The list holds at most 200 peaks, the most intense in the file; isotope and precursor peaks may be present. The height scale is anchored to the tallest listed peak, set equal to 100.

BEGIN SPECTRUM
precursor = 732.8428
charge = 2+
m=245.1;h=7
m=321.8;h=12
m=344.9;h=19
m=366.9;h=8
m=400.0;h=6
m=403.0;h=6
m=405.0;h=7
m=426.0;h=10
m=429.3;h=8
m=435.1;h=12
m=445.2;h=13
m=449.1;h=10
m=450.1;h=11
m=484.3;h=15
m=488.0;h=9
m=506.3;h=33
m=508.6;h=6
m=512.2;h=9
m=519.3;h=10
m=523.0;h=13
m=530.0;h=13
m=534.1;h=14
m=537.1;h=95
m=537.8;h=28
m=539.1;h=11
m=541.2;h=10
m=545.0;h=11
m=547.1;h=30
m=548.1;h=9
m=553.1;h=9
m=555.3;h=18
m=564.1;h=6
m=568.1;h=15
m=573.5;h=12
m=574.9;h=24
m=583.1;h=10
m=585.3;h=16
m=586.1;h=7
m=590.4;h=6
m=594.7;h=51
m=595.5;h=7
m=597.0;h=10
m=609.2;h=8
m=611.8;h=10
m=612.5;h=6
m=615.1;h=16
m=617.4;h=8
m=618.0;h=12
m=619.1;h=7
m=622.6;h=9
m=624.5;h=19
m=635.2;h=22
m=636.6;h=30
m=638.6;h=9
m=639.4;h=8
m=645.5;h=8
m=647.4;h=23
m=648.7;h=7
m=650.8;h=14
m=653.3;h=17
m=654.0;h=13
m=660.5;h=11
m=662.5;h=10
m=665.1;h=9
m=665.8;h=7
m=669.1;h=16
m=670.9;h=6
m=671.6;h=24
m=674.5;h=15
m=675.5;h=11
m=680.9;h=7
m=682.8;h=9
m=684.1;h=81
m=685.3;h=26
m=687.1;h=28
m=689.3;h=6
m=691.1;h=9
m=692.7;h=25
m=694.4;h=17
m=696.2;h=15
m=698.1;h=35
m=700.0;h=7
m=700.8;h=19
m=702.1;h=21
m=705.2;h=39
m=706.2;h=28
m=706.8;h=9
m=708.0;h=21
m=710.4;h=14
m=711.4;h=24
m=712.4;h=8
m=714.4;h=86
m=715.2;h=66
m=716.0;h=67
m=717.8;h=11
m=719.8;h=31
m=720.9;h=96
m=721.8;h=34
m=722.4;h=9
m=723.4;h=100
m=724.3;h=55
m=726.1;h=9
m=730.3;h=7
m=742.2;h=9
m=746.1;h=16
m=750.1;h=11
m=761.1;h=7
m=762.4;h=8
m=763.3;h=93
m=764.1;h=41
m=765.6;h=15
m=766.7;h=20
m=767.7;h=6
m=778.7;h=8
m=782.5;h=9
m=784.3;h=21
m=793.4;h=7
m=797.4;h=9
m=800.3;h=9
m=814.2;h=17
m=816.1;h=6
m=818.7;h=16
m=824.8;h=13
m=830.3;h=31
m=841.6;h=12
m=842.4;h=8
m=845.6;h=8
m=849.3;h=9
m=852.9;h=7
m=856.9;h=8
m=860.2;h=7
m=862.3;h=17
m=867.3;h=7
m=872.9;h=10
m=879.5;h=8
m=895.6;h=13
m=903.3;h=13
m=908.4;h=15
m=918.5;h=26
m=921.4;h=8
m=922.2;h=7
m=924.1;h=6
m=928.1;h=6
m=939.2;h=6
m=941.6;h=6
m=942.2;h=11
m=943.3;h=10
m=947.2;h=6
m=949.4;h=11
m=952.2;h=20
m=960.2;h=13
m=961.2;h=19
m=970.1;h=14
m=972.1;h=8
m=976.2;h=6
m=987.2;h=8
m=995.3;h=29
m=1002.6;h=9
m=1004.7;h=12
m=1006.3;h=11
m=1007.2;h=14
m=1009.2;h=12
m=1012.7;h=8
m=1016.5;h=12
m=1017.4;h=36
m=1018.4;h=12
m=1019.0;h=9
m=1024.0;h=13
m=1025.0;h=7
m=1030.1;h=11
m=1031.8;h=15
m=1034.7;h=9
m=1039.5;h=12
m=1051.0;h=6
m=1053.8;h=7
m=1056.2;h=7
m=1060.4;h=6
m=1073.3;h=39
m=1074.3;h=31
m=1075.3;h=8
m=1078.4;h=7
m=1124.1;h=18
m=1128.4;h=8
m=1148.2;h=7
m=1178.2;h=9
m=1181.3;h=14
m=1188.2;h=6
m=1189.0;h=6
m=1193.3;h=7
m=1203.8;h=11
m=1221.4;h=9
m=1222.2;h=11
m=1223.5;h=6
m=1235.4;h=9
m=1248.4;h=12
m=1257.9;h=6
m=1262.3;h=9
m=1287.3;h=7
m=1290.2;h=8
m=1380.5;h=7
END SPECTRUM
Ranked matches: {"EFDPNVQEAIM(ox)R": 0.99}
Modifications: oxidation on M11; Precursor mass error: -0.3 ppm; Matched intensity: 17%; Bonds covered: 7 of 11; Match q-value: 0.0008; Protein: GrpE protein homolog (KP509_14G065300, A0A8T2TDV4); Position in protein: 245-256; Protein's organism: Ceratopteris richardii; Order not fixed by the main ion series: E1-F2, P4-N5, I10-R12
Fragment assignments:
  723.4 prec-H2O²⁺
  537.1 y9²⁺
  763.3 y6
  594.7 y10²⁺
  1073.3 y9
  506.3 y4
  830.3 b7
  1074.3 y9+i
  635.2 y5
  702.1 b6
  862.3 y7
  435.1 y3

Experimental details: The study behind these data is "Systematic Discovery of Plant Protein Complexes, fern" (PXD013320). Taxon: Ceratopteris richardii. The sample: run type: fraction series; material: frond extract; extract: native extract, size exclusion chromatography. The protease used was trypsin. Acquisition was done on Orbitrap Fusion. The fragment scans are low resolution (about ±0.5 m/z).